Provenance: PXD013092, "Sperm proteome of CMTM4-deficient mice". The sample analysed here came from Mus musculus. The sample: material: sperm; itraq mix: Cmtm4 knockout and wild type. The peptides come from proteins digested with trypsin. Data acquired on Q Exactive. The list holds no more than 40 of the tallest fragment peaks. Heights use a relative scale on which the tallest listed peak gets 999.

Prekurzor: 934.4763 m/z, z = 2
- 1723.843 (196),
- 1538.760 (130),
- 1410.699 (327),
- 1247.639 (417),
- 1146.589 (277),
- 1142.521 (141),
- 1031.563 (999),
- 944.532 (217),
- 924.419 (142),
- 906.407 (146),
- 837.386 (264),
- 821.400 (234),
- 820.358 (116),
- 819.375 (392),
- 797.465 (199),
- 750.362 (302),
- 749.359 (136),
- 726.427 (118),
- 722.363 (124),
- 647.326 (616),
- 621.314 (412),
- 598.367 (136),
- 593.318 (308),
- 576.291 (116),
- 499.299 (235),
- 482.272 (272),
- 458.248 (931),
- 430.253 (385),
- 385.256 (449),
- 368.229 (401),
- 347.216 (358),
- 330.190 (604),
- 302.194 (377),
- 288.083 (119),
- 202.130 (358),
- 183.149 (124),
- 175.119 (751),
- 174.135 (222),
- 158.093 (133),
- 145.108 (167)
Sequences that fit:
* [+144.1021]-GQQYTDSFAQVNPLR	confident
PTMs: an iTRAQ 4-plex tag on the N-terminus | Formula: C79[13C]3H126N23[15N]O26 | Error: +1.8 ppm | Intensity explained: 82% | Bonds covered: 13 of 14 | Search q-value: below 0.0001 | Measured neutral mass: 1866.938 Da | Order not shown by the fragments: P13-L14
Identified fragments: 175.12 is y1+ +R | 385.26 is y3+ +PL | 499.30 is y4+ +N | 598.37 is y5+ +V | 726.43 is y6+ +Q | 797.47 is y7+ +A | 944.53 is y8+ +F | 1031.56 is y9+ +S | 1146.59 is y10+ +D | 1247.64 is y11+ +T | 1410.70 is y12+ +Y | 1538.76 is y13+ +Q | 202.13 is b1+ +[+144.1021]-G | 330.19 is b2+ +Q | 458.25 is b3+ +Q | 621.31 is b4+ +Y | 722.36 is b5+ +T | 837.39 is b6+ +D | 924.42 is b7+ +S | 1142.52 is b9+ +FA | 158.09 is y1-NH3+ | 368.23 is y3-NH3+ | 482.27 is y4-NH3+ | 819.38 is b6-H2O+ | 820.36 is b6-NH3+ | 906.41 is b7-H2O+ | 174.14 is a1+ | 302.19 is a2+ | 430.25 is a3+ | 593.32 is a4+ | 145.11 is tag ion